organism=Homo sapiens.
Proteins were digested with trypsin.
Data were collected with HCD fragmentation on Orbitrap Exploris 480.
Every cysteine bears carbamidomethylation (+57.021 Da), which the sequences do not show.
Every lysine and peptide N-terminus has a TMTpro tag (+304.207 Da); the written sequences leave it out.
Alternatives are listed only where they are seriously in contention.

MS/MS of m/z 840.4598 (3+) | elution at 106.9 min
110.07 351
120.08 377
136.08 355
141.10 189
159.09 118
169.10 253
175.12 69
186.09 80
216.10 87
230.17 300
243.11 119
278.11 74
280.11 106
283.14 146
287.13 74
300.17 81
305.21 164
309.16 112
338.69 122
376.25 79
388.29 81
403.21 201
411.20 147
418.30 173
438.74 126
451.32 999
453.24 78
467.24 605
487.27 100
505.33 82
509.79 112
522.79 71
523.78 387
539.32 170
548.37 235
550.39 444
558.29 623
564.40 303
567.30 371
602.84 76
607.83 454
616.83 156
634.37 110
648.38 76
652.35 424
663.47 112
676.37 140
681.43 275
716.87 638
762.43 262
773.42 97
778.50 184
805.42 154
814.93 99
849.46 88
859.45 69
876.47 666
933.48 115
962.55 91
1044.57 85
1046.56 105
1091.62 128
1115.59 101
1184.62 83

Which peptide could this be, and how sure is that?
  LSEQNPAASYYNVDVLK	99%

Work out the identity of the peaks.
451.32 (y1), 564.40 (y2), 663.47 (y3), 778.50 (y4), 418.30 (b1), 505.33 (b2), 634.37 (b3), 762.43 (b4), 876.47 (b5), 1044.57 (b7), 1115.59 (b8), 859.45 (b5-NH3), 1184.62 (b9-H2O), 283.14 (int(NPA)), 411.20 (int(QNPA)), 136.08 (imm(Y)), 305.21 (tag ion)
Further peaks fit a co-eluting peptide: AYHEQLSVAEITNACFEPANQMVK (4+, m/z 840.43): 539.32 (b2), 550.39 (y2), 676.37 (b3), 681.43 (y3), 805.42 (b4), 933.48 (b5), 1046.56 (b6), 1091.62 (y7)